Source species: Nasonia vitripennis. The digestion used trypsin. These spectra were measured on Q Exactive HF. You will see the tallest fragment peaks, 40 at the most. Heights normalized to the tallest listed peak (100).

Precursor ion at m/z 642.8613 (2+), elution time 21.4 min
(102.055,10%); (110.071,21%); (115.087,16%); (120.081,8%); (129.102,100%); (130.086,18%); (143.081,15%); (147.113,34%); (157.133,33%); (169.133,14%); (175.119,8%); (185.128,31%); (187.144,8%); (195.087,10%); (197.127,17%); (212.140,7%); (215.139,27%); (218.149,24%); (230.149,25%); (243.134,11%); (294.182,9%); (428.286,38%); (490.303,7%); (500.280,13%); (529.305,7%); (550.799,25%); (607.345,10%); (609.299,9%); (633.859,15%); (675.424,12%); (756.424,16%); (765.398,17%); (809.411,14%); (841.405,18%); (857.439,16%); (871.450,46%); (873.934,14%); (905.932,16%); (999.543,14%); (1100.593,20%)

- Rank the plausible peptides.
  ALTKDAQEPLAK
Assignment confidence: 99%
Runners-up: none

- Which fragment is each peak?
  102.055  imm(E)
129.102  y1-H2O+
130.086  y1-NH3+
147.113  y1+
157.133  a2+
185.128  b2+
187.144  int LT-CO
197.127  int LT-H2O
212.140  int TK-H2O
215.139  int LT
218.149  y2+
230.149  int TK
428.286  y4+
500.280  y9++
550.799  y10++
607.345  y11++
633.859  prec-H2O++
756.424  y7+
857.439  b8+
871.450  y8+
999.543  y9+
1100.593  y10+

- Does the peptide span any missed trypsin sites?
  1 left uncut: after K4.

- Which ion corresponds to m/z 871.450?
  The peak at m/z 871.450 is the ion y8+, which here means the last 8 residues (DAQEPLAK), charge 1+.

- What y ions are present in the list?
  y1, y2, y4, y7, y8, y9, y10 and y11.